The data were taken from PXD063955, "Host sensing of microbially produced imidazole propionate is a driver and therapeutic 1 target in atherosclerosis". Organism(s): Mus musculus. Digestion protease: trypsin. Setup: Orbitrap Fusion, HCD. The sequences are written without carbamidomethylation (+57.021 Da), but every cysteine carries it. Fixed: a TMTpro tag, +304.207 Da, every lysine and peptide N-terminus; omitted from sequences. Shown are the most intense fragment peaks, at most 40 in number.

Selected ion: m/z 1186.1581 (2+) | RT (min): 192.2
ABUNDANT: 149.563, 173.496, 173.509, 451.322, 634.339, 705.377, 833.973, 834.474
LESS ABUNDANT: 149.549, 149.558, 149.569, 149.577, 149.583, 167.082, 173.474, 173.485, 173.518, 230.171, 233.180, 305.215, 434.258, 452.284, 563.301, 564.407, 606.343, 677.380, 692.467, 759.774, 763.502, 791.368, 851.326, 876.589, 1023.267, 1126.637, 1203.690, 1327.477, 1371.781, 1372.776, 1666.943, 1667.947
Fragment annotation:
mz,ion
305.215,intact tag
434.258,b1
451.322,y1
563.301,b2
564.407,y2
606.343,a3
634.339,b3
677.380,a4
692.467,y3
705.377,b4
763.502,y4
833.973,y13 2+
834.474,y13 2+ M+1
876.589,y5
1203.690,y8
1371.781,y10
1372.776,y10 M+1
1666.943,y13
Match: EEAAPPTPAPDDLAQLK
Assignment confidence: very high, 99%
Modifications: only the fixed ones
Chemical formula: C93[13C]14H173N21[15N]4O34
Calculated monoisotopic mass: 2370.2928 Da
Mass error: +3.7 ppm
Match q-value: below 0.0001
Source protein: Protein LYRIC (Mtdh, Q80WJ7)
Protein's organism: Mus musculus
Observed mass: 2370.302 Da